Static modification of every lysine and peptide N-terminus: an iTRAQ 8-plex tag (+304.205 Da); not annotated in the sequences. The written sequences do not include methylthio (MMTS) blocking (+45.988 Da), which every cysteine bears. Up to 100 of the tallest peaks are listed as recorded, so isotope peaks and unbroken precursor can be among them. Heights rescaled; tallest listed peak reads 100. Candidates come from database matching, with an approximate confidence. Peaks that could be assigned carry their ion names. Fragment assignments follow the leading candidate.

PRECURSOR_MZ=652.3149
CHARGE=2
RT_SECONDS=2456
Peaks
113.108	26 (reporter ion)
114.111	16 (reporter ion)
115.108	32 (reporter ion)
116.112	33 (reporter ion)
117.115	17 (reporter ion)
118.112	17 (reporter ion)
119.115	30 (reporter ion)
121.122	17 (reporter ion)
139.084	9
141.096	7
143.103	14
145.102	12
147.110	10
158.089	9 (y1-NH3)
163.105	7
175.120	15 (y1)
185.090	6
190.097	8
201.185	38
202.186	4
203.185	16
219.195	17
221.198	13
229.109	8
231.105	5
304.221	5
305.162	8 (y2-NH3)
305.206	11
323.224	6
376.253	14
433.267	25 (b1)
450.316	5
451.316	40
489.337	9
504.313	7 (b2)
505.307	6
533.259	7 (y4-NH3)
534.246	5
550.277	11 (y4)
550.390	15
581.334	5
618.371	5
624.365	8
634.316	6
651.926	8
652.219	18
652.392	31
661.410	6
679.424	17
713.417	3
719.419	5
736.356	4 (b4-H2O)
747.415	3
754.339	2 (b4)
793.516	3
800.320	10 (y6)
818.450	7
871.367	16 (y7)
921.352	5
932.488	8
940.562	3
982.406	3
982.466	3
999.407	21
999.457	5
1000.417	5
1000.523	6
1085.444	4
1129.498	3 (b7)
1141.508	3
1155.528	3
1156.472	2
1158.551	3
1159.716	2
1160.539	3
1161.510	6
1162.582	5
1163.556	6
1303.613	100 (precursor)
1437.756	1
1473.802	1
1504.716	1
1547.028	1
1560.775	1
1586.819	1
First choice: QACTPMFR
Match confidence: strong
Elemental formula: C48[13C]7H90N15[15N]O14S3 | Mass error: -2.9 ppm | Observed mass: 1302.615 Da

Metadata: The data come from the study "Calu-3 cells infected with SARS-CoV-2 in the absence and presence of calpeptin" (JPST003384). This one is from Homo sapiens. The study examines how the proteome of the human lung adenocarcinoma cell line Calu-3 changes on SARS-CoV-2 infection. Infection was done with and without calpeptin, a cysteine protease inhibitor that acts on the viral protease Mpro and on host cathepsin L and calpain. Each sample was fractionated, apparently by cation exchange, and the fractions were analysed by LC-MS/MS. Experimental condition: strain: Calu-3; material: cells. The digest was prepared with trypsin. Which instrument? TripleTOF 5600.